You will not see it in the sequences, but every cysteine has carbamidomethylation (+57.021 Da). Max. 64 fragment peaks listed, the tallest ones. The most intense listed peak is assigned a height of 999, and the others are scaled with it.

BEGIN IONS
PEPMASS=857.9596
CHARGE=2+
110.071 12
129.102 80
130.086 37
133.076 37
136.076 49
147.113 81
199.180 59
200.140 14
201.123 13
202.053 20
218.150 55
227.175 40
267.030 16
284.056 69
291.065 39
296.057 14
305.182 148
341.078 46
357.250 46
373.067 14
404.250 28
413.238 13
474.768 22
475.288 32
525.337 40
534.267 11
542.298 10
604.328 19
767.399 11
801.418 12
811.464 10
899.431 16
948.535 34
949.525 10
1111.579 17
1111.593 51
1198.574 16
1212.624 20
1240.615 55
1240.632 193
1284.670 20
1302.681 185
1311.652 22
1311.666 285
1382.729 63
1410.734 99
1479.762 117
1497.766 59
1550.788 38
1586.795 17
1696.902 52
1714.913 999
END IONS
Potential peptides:
1) ILADIREHYEAVSAK, probability 50%
2) IIADIREHYEAVSAK, probability 50%
Fragment ions (best match): precursor = 1714.913, b11 = 1311.666, b10 = 1240.632, y11 = 1302.681, y3 = 305.182, b13-H2O = 1479.762, b12 = 1410.734, y1 = 147.113, y1-H2O = 129.102, a2 = 199.180, b13 = 1497.766, y2 = 218.150, b9 = 1111.593, imm(Y) = 136.076, b2 = 227.175, b14-H2O = 1550.788, y1-NH3 = 130.086, b8 = 948.535, y5 = 475.288, y4 = 404.250, b8²⁺ = 474.768, y11-H2O = 1284.670, y6 = 604.328, y2-H2O = 200.140, b4 = 413.238, y2-NH3 = 201.123, imm(H) = 110.071, y14²⁺ = 801.418, y7 = 767.399, b7 = 811.464

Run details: This one is from Danio rerio. Enzyme used for proteolysis: trypsin. Source instrument: Q Exactive. Processing: isotope clusters collapsed and converted to charge 1; other peaks left as measured.